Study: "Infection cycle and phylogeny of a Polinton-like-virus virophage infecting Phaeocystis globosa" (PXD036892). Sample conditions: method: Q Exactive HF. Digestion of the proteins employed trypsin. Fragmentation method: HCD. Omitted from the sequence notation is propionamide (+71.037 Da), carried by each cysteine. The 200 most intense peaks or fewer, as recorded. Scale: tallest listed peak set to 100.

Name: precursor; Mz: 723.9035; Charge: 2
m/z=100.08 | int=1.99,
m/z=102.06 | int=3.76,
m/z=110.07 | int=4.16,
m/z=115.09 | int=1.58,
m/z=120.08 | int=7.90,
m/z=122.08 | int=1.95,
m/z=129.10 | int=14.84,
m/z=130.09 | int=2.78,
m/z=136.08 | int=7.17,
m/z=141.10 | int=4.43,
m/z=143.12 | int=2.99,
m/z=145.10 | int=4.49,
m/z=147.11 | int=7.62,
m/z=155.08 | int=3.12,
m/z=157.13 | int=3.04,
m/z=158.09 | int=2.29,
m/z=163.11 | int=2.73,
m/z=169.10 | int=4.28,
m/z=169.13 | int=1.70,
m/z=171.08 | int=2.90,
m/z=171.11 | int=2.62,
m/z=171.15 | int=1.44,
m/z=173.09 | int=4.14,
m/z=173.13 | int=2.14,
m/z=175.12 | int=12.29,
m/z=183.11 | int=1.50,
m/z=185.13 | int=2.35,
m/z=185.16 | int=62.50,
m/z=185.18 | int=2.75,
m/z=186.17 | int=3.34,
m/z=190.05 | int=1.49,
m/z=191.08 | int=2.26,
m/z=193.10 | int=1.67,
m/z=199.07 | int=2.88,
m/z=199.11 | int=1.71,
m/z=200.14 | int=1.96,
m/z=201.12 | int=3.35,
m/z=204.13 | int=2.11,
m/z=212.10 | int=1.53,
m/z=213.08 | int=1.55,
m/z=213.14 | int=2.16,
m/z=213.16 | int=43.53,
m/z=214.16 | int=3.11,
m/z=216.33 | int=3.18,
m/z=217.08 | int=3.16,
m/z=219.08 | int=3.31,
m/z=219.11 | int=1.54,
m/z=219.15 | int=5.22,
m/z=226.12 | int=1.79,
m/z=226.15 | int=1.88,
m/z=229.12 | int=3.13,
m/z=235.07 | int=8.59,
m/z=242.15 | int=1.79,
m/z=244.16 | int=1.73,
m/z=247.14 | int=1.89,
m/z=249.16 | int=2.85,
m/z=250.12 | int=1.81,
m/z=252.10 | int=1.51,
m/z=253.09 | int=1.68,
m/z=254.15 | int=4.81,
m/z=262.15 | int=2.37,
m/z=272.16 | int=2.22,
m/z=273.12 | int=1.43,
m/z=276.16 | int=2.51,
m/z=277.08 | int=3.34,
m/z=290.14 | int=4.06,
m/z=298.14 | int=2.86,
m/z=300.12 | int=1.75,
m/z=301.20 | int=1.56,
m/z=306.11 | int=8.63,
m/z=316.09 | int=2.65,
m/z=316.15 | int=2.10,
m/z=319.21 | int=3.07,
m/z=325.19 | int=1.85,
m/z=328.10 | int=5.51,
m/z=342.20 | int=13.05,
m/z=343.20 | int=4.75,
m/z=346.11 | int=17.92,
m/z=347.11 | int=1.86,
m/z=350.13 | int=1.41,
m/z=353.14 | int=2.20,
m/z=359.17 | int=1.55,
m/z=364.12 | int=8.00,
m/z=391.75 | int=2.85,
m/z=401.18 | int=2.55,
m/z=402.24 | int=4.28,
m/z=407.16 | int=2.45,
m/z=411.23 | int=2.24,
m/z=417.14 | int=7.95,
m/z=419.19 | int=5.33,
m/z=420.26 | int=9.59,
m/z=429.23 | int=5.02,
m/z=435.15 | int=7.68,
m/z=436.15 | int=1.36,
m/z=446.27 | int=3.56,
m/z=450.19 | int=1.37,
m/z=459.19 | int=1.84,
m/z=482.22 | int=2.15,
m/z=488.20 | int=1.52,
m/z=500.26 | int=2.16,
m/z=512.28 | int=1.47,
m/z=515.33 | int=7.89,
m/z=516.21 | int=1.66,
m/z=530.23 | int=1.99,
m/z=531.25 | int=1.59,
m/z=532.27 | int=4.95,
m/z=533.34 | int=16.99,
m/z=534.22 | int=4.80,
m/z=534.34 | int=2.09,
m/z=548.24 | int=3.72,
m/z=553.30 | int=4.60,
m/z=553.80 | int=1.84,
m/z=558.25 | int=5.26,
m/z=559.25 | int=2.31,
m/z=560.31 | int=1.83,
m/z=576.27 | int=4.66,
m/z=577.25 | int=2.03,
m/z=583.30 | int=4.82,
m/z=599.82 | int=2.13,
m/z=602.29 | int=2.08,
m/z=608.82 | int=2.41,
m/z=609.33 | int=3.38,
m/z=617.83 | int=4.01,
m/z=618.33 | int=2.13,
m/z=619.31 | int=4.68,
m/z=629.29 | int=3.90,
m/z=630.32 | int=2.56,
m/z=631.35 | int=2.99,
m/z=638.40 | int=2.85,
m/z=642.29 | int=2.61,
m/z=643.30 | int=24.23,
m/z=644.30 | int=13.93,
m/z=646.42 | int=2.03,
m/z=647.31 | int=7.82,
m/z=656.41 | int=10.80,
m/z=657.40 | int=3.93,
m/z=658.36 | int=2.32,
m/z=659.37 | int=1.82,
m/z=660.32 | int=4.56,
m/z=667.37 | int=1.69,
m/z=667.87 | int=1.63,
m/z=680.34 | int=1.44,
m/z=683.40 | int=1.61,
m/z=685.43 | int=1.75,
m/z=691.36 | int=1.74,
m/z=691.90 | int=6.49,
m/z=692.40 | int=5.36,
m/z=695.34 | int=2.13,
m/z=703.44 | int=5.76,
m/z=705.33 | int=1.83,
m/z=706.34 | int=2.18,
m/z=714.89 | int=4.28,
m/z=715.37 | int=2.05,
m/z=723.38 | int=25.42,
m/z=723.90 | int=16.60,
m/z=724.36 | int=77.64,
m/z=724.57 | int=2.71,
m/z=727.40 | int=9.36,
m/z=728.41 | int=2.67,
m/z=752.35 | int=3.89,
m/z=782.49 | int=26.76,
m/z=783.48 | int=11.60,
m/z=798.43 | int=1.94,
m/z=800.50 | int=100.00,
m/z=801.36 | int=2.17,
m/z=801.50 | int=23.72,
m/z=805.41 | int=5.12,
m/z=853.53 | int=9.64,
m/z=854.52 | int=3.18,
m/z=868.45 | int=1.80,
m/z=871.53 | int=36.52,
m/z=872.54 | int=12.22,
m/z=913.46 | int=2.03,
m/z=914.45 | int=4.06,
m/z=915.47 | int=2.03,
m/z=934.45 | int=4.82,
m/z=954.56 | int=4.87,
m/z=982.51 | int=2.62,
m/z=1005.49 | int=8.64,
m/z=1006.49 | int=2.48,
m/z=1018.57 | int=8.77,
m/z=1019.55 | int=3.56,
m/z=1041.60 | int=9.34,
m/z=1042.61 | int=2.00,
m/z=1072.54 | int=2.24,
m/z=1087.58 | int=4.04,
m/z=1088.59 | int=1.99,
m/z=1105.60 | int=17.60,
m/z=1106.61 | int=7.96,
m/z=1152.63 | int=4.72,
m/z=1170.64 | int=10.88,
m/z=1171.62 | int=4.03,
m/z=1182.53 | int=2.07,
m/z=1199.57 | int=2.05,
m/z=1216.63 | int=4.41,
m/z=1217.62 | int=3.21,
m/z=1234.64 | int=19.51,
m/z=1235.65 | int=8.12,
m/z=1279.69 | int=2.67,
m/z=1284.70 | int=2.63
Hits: unknown